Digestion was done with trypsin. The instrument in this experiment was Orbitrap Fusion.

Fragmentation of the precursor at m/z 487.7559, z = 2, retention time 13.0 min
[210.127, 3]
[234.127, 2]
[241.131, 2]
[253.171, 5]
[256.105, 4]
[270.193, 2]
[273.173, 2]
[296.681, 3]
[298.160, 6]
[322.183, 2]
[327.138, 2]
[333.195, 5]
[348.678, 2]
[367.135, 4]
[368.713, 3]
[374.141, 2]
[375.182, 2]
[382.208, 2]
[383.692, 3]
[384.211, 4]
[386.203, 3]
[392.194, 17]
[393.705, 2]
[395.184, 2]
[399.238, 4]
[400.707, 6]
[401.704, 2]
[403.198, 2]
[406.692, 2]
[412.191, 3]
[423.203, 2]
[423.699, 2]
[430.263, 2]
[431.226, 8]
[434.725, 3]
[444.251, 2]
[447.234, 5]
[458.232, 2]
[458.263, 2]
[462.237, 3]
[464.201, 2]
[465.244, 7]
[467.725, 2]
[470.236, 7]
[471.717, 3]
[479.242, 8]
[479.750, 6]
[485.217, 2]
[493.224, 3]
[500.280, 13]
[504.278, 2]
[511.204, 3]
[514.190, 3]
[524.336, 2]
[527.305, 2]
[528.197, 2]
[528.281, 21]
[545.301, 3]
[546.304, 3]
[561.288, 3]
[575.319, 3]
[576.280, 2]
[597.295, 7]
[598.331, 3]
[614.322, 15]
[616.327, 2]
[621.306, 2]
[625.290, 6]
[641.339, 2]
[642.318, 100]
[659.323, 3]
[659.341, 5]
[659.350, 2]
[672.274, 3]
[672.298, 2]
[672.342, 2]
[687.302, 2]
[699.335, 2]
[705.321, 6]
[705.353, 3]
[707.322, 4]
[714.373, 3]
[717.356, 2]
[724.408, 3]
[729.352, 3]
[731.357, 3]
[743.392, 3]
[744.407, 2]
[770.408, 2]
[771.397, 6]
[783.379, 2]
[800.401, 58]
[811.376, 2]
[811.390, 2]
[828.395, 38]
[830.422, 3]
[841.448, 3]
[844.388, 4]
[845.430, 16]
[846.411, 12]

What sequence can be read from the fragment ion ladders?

Neutral mass 973.497 Da (precursor m/z 487.7559, 2+).

In the y series, reading runs from the C-terminus and begins at water plus a proton (19.018):
y2 333.195: +314.177 = perhaps K + W (order unknown)
y3 447.234: +114.039 = N
y4 576.280: +129.046 = E
y5 705.321: +129.041 = E
How far from the last y ion to MH+? 269.18 = perhaps L/I + R (order unknown)

Series: b; read from: N-terminus; start: a proton (1.007):
b2 270.193: +269.186 = perhaps L/I + R (order unknown)
b3 399.238: +129.045 = E
b4 528.281: +129.043 = E
b5 642.318: +114.037 = N
b6 828.395: +186.077 = W
Subtracting water and the last b ion from MH+: 128.10 = K

Combined: <gap 269.186>EENWK. These steps give only the mass of each gap.

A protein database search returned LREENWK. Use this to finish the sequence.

The gap of 269.186 is LR, calculated 269.185.
The whole peptide comes to 973.498 Da, against 973.497 measured.

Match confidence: 0.98
Explained peaks: 253.171: b2-NH3, 270.193: b2, 333.195: y2, 382.208: b3-NH3, 399.238: b3, 447.234: y3, 479.242: prec-NH3++, 500.280: a4, 528.281: b4, 576.280: y4, 614.322: a5, 625.290: b5-NH3, 642.318: b5, 687.302: y5-H2O, 705.321: y5, 800.401: a6, 811.376: b6-NH3, 828.395: b6, 844.388: y6-NH3